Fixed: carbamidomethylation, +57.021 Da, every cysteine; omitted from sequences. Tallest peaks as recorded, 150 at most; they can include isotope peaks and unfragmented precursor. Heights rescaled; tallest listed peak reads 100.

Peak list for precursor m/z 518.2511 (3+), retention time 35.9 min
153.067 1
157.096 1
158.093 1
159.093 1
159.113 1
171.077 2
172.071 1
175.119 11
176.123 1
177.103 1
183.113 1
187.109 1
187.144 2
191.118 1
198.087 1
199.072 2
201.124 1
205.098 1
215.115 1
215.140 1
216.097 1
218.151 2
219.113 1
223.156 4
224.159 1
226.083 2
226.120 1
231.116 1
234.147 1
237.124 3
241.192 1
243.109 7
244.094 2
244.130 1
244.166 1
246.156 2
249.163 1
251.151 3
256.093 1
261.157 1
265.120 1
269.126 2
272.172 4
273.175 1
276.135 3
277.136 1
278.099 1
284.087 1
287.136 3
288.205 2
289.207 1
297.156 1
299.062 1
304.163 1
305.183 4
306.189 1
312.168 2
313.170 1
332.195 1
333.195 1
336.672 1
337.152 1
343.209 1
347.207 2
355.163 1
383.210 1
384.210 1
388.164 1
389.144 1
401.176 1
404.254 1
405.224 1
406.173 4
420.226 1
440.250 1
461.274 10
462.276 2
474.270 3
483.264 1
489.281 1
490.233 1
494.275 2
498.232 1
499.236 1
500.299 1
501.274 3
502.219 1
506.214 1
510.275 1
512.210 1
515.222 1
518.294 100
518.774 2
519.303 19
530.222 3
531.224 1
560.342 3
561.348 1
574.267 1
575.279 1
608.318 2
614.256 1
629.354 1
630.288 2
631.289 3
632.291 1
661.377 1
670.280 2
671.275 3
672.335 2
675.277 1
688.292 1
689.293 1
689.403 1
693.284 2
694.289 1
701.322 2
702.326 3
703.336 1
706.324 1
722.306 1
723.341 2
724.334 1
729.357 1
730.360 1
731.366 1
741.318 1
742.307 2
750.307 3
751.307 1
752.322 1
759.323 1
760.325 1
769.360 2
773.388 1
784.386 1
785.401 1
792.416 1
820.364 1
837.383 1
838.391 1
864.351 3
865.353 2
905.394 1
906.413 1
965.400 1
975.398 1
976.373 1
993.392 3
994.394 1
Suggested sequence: ERDEYGNEVGVSAK (confidence 90%)
Modified residues: none; Formula: C64H101N19O26; Matched intensity: 16%; Cleavages seen: 10 of 13; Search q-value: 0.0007; Residues whose order the peaks leave open: E1-D3, A13-K14
Peak annotations:
y2-NH3	201.124
y2	218.151
internal GVS-H2O	226.120
internal GVS	244.130
b2-NH3	269.126
y3	305.183
y3 isotope	306.189
b3	401.176
y4	404.254
y5	461.274
y5 isotope	462.276
b4-H2O	512.210
b4	530.222
b4 isotope	531.224
y6	560.342
y6 isotope	561.348
b5-H2O	675.277
b5	693.284
b5 isotope	694.289
b6	750.307
b6 isotope	751.307
b7	864.351
b7 isotope	865.353
a8	965.400
b8-NH3	976.373
b8	993.392
b8 isotope	994.394

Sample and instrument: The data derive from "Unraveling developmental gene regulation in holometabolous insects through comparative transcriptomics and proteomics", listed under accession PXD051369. The biological material was derived from Bombyx mori. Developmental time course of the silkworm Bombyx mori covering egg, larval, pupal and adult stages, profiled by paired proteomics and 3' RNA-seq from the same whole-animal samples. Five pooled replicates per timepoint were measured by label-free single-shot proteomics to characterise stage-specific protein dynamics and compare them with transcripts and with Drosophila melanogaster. Digested with trypsin. Fragment spectra were generated by HCD and measured on Orbitrap Exploris 480.